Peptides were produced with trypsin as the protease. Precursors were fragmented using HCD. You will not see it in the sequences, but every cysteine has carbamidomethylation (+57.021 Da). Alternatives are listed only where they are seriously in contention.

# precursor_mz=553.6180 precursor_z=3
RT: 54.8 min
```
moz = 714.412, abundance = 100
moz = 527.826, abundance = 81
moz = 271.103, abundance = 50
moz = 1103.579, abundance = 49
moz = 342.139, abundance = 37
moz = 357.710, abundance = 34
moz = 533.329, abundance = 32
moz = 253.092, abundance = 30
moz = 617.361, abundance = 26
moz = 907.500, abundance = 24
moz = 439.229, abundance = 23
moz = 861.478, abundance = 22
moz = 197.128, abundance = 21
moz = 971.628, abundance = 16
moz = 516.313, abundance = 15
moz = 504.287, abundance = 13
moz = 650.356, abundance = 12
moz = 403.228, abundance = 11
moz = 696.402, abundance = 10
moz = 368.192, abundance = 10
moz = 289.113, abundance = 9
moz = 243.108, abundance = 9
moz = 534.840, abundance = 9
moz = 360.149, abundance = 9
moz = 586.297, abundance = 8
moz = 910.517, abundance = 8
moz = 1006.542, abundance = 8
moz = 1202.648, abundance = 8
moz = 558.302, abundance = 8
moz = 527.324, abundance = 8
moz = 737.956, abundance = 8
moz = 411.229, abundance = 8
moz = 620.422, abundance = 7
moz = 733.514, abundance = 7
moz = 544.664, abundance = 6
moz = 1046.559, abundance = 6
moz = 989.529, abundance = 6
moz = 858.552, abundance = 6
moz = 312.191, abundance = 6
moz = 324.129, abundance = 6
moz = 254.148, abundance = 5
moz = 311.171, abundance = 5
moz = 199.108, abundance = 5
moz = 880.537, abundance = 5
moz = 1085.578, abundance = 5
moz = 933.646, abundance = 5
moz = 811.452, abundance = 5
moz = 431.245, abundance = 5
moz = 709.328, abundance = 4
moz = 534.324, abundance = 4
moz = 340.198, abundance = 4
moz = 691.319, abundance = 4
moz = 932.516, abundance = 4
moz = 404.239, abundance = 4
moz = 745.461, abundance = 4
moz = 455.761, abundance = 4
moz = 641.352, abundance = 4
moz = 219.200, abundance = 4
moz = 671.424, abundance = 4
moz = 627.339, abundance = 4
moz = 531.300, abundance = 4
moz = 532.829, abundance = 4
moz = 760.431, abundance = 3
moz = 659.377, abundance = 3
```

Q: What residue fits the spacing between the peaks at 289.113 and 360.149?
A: gap=71.036; residue=alanine (A); residue mass=71.037

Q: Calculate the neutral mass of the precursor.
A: Take the m/z, subtract 1.00728, multiply what remains by 3, and you get 1657.832 Da.

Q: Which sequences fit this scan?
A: (carb)-GSTAPVGGGAFPTIVER
Assignment confidence: confident, 99%

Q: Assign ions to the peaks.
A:
714.412: y6
271.103: b3-H2O
1103.579: y11
342.139: b4-H2O
357.710: y6^2
617.361: y5
439.229: int. PVGGGA
861.478: y7
197.128: int. PV
516.313: y4
650.356: y13^2
403.228: y3
696.402: y6-H2O
368.192: int. PVGGG
289.113: b3
243.108: int. GGGA
360.149: b4
1202.648: y12
1046.559: y10
989.529: y9
312.191: int. PTI
254.148: int. PVG
311.171: int. PVGG
199.108: int. PT
1085.578: y11-H2O
431.245: y7^2
709.328: b9-H2O
932.516: y8
641.352: y13-H2O^2